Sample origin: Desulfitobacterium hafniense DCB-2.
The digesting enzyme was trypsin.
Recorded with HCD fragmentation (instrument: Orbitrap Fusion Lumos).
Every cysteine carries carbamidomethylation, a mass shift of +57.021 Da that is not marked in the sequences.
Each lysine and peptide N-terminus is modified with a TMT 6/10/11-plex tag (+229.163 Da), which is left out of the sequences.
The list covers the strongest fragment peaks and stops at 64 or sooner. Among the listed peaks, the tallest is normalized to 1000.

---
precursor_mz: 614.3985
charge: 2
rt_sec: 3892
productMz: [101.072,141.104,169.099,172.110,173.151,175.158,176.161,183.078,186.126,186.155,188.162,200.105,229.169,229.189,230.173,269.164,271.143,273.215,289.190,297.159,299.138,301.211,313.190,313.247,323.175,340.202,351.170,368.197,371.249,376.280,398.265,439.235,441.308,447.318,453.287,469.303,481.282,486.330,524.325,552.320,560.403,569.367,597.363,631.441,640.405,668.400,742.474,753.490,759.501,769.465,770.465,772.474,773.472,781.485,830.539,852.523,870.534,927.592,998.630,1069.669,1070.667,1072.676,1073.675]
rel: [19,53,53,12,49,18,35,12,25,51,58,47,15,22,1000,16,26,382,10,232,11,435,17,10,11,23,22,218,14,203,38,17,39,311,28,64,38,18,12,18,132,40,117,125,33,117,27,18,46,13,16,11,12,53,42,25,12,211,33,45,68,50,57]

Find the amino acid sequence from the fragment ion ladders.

Precursor m/z 614.3985 at 2+ works out to 1226.782 Da neutral mass.

y series | from C-terminus | start H2O + H+ (19.018):
y1 376.280: +357.262 = K(+229.16)
y2 447.318: +71.038 = A
y3 560.403: +113.085 = L/I
y4 631.441: +71.038 = A
y5 759.501: +128.060 = Q
y6 830.539: +71.038 = A
y7 927.592: +97.053 = P
From the last y ion to the whole peptide (MH+): 300.20 = A with the terminal +229.16

b ions in order from the N-terminus, measured from a proton (1.007):
b1 301.211: +300.204 = A with the terminal +229.16
b2 398.265: +97.054 = P
b3 469.303: +71.038 = A
b4 597.363: +128.060 = Q
b5 668.400: +71.037 = A
b6 781.485: +113.085 = L/I
b7 852.523: +71.038 = A
Mass difference, last b ion to MH+ minus H2O: 357.26 = K(+229.16)

The matched peptide reads APAQAIAK and has a calculated mass of 1226.775 Da. The mass differences alone cannot distinguish L from I.

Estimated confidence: 0.99
Labelled peaks: 101.072 -> immonium Q, 141.104 -> internal PA-CO, 169.099 -> internal PA, 172.110 -> internal AQ-CO, 200.105 -> internal AQ, 230.173 -> intact tag, 271.143 -> internal AQA, 273.215 -> a1, 297.159 -> internal PAQ, 301.211 -> b1, 313.190 -> internal QAI, 368.197 -> internal PAQA, 376.280 -> y1, 398.265 -> b2, 441.308 -> a3, 447.318 -> y2, 469.303 -> b3, 481.282 -> internal PAQAI, 552.320 -> internal PAQAIA, 560.403 -> y3, 569.367 -> a4, 597.363 -> b4, 631.441 -> y4, 640.405 -> a5, 668.400 -> b5, 742.474 -> y5-NH3, 753.490 -> a6, 759.501 -> y5, 781.485 -> b6, 830.539 -> y6, 852.523 -> b7, 927.592 -> y7